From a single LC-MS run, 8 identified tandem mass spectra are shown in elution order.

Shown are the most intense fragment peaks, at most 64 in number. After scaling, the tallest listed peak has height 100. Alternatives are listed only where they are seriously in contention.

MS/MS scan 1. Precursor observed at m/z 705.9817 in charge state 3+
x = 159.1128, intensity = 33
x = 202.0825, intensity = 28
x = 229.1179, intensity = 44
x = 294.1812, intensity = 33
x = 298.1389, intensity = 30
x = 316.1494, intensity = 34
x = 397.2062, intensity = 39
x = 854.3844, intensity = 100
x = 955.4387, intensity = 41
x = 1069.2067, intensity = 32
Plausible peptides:
- IDSVQADSGSNSTTEQSDFK - strong, 90%
Peak identities: 294.1812: y2 | 854.3844: y7 | 955.4387: y8 | 229.1179: b2 | 316.1494: b3 | 298.1389: b3-18 | 397.2062: b4-18 | 202.0825: internal SN

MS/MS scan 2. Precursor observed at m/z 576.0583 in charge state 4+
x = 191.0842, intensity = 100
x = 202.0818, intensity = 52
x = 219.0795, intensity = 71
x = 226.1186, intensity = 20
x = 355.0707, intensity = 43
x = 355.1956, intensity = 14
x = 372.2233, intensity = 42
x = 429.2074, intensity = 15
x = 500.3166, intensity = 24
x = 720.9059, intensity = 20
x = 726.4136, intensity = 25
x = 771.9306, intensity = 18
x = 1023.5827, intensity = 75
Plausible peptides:
- SMLNSNLTTTSKPSLPEKPQK - strong, 90%
Peak identities: 372.2233: y3 | 500.3166: y4 | 726.4136: y6 | 1023.5827: y9 | 720.9059: y13(2+) | 219.0795: b2 | 355.1956: y3-17 | 191.0842: a2 | 202.0818: internal NS | 226.1186: internal PQ | 429.2074: internal LNSN

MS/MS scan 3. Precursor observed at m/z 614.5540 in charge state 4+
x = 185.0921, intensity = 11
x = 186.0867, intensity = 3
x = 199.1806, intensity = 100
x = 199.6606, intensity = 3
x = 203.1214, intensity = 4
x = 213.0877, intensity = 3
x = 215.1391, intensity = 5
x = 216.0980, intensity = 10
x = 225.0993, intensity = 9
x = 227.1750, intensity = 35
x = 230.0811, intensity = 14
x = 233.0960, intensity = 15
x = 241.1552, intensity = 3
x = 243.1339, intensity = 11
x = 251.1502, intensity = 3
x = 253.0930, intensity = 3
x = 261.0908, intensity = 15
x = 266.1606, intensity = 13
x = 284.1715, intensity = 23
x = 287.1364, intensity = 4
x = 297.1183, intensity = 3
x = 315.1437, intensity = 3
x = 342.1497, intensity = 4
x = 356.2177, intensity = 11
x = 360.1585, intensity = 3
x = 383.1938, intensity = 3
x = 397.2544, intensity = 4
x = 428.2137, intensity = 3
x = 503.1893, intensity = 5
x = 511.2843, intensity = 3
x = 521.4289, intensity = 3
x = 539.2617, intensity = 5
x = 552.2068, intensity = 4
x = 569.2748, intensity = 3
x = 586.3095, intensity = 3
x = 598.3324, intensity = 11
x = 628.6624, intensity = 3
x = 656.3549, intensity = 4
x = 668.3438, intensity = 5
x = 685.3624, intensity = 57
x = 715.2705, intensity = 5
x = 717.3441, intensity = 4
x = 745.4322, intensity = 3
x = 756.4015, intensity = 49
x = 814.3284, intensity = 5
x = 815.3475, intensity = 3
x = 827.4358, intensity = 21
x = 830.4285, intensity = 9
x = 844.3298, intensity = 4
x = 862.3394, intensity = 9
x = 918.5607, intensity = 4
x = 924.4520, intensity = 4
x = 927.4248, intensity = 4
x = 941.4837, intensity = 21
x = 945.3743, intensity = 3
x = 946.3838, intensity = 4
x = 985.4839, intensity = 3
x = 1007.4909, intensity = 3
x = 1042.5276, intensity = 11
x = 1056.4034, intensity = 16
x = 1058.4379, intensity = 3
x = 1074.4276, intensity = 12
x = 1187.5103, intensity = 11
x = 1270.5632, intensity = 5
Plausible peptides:
- LIEMVYDHSPDITNAASSNLHK - strong, 90%
Peak identities: 284.1715: y2 | 397.2544: y3 | 598.3324: y5 | 685.3624: y6 | 756.4015: y7 | 827.4358: y8 | 941.4837: y9 | 1042.5276: y10 | 227.1750: b2 | 356.2177: b3 | 266.1606: y2-18 | 924.4520: y9-17 | 199.1806: a2 | 185.0921: internal SP | 186.0867: internal NA | 213.0877: internal PD | 215.1391: internal IT | 216.0980: internal TN | 225.0993: internal HS | 233.0960: internal EM-28 | 243.1339: internal IE | 251.1502: internal LH | 253.0930: internal DH | 261.0908: internal EM | 287.1364: internal TNA | 342.1497: internal EMV-18 | 360.1585: internal EMV | 503.1893: internal YDHS

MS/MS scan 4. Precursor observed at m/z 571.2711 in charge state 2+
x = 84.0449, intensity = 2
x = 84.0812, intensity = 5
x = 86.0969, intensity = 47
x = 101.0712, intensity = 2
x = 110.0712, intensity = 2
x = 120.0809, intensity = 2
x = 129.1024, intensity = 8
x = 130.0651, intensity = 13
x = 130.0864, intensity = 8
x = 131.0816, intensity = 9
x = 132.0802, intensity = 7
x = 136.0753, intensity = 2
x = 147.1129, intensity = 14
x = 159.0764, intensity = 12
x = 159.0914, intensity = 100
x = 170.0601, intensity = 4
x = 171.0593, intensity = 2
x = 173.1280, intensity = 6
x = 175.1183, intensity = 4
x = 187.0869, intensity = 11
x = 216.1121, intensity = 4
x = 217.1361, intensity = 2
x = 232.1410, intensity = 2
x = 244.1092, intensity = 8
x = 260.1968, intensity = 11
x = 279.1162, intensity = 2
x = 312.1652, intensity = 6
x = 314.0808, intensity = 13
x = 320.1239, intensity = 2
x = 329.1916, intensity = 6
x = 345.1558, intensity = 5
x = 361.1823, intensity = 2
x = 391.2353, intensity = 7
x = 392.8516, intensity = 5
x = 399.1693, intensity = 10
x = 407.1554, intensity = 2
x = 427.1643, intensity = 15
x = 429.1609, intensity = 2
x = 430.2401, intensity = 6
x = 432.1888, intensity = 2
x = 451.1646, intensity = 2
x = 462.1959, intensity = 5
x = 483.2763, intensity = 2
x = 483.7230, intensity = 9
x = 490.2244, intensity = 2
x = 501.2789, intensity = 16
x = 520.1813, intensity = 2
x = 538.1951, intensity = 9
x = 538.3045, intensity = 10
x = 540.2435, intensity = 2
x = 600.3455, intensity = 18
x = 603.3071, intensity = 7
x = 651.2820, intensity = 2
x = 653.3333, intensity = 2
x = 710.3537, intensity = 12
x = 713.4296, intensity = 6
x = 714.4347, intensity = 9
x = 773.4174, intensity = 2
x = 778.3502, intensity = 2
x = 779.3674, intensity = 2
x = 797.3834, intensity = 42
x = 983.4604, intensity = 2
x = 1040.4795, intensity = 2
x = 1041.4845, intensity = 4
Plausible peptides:
- TGWSGDFMIK - very strong, 99%
Peak identities: 147.1129: y1 | 260.1968: y2 | 391.2353: y3 | 538.3045: y4 | 653.3333: y5 | 710.3537: y6 | 797.3834: y7 | 983.4604: y8 | 1040.4795: y9 | 159.0764: b2 | 345.1558: b3 | 432.1888: b4 | 129.1024: y1-18 | 130.0864: y1-17 | 779.3674: y7-18 | 483.7230: y8-17(2+) | 131.0816: a2 | 216.1121: internal GW-28 | 244.1092: internal GW | 279.1162: internal FM | 320.1239: internal GDF | 407.1554: internal SGDF | 451.1646: internal GDFM | 84.0812: imm(K-17) | 86.0969: imm(L/I) | 120.0809: imm(F) | 159.0914: imm(W)

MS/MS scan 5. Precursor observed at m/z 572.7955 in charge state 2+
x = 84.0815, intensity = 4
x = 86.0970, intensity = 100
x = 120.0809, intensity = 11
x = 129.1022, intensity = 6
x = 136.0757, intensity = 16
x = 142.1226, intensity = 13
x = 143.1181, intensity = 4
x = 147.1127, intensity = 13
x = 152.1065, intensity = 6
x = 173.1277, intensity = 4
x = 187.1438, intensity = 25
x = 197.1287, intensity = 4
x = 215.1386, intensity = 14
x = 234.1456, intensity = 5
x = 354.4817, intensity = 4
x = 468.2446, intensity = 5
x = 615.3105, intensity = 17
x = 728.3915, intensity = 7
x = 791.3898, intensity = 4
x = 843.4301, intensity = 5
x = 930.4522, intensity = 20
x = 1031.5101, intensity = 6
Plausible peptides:
- LTSDIFSFSK - very strong, 99%
Peak identities: 147.1127: y1 | 234.1456: y2 | 468.2446: y4 | 615.3105: y5 | 728.3915: y6 | 843.4301: y7 | 930.4522: y8 | 1031.5101: y9 | 215.1386: b2 | 129.1022: y1-18 | 197.1287: b2-18 | 187.1438: a2 | 84.0815: imm(K-17) | 86.0970: imm(L/I) | 120.0809: imm(F)

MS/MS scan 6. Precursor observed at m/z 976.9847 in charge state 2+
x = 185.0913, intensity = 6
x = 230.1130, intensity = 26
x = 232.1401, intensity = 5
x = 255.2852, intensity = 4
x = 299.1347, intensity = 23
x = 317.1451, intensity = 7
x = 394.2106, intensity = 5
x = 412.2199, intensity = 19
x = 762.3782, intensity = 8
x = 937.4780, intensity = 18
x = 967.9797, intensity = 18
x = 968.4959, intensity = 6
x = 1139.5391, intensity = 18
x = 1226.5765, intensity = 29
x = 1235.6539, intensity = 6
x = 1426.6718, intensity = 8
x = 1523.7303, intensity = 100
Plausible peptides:
- QTSLPSLSSDSSLSMSIGR - strong, 90%
Peak identities: 232.1401: y2 | 937.4780: y9 | 1139.5391: y11 | 1226.5765: y12 | 1426.6718: y14 | 1523.7303: y15 | 762.3782: y15(2+) | 230.1130: b2 | 317.1451: b3 | 299.1347: b3-18 | 412.2199: b4-18 | 967.9797: parent-18(2+) | 185.0913: internal PS

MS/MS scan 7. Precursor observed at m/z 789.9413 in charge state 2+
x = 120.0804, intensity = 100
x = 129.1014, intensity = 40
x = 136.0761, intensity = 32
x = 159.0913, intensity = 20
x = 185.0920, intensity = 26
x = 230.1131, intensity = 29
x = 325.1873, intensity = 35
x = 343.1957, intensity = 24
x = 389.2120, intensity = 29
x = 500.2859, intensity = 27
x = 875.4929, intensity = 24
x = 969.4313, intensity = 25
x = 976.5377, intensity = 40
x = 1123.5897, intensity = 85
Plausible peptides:
- QTLLFTATITDQVK - strong, 90%
Peak identities: 875.4929: y8 | 976.5377: y9 | 1123.5897: y10 | 230.1131: b2 | 343.1957: b3 | 129.1014: y1-18 | 325.1873: b3-18 | 120.0804: imm(F)

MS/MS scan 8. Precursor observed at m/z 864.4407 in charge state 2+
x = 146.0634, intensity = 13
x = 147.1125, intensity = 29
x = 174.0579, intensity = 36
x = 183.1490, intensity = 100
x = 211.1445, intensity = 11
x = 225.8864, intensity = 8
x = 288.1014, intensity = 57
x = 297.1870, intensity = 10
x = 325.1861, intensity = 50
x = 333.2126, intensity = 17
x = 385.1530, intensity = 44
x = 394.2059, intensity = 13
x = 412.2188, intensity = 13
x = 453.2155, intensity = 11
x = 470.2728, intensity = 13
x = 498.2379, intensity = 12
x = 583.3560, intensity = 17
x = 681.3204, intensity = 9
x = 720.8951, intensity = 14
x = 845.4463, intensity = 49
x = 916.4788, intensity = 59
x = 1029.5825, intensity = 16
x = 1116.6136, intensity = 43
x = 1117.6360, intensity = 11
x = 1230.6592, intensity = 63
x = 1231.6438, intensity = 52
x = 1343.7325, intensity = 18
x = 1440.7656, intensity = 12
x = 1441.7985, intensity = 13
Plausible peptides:
- [+42.0106]-MNPINSLAFDLHSVK - very strong, 99%
Peak identities: 147.1125: y1 | 333.2126: y3 | 470.2728: y4 | 583.3560: y5 | 845.4463: y7 | 916.4788: y8 | 1029.5825: y9 | 1116.6136: y10 | 1230.6592: y11 | 1343.7325: y12 | 720.8951: y13(2+) | 174.0579: b1 | 288.1014: b2 | 385.1530: b3 | 498.2379: b4 | 146.0634: a1 | 183.1490: internal PI-28 | 211.1445: internal PI | 325.1861: internal NPI | 412.2188: internal PINS

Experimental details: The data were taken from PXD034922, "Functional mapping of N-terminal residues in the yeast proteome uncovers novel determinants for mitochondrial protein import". This sample is of Saccharomyces cerevisiae origin. Sample conditions: strain: BY4741; material: cells; genotype: ARD1-protein A tagged; treatment: bait Ard1p (NatA); extract: IgG affinity purification of translating ribosomes (sel-TRAP). Digestion enzyme: trypsin. Spectra from Q Exactive, fragmentation method HCD.